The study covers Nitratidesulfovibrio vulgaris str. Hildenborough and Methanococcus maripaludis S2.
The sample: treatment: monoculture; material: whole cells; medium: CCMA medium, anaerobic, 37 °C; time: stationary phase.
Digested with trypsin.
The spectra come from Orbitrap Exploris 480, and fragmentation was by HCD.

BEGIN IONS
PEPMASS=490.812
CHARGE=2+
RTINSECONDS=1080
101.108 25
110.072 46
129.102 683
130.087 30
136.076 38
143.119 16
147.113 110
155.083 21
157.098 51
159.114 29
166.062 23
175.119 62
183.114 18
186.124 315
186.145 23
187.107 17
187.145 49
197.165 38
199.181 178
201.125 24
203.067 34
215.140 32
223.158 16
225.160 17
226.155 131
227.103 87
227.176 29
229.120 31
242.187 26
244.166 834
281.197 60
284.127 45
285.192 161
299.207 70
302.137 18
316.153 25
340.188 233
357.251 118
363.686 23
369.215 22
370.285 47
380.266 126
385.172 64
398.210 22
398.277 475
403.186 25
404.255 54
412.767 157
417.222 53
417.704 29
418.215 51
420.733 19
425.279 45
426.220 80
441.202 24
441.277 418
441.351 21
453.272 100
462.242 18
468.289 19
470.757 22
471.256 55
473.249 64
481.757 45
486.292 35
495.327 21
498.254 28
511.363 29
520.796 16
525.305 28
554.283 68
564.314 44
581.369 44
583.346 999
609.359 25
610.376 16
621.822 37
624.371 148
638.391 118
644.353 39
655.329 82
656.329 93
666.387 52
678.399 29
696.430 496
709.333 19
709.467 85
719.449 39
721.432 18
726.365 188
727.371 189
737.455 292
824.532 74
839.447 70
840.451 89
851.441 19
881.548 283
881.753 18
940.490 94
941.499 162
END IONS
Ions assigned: 147.11 [y1 +K] | 244.17 [y2 +P] | 357.25 [y3 +I] | 486.29 [y4 +E] | 583.35 [y5 +P] | 696.43 [y6 +L] | 824.53 [y7 +K] | 412.77 [y7(2+)] | 881.55 [y8 +G] | 441.28 [y8(2+)] | 157.10 [b2 +VG] | 285.19 [b3 +K] | 398.28 [b4 +L] | 495.33 [b5 +P] | 624.37 [b6 +E] | 737.46 [b7 +I] | 130.09 [y1-NH3] | 226.16 [y2-H2O] | 404.26 [y7-NH3(2+)] | 380.27 [b4-H2O] | 719.45 [b7-H2O] | 129.10 [a2] | 370.29 [a4] | 709.47 [a7] | 186.12 [GK internal] | 227.10 [PE internal] | 242.19 [KL internal] | 299.21 [GKL internal] | 340.19 [LPE internal] | 453.27 [LPEI internal] | 101.11 [imm(K)]
Suggested sequence: VGKLPEIPK
Estimated confidence: almost certain, 99%
Runners-up: nothing close
Formula: C46H81N11O12
Calculated mass: 979.6066 Da
Explained intensity: 68%
Bonds covered: 8 of 8
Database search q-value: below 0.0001
Observed mass: 979.609 Da
Probable co-eluting peptide: ILDSVTIATHNQR, charge 3, m/z 489.94; its peaks: 175.12 [y1] | 227.18 [b2] | 417.22 [y3] | 554.28 [y4] | 655.33 [y5] | 726.37 [y6] | 839.45 [y7]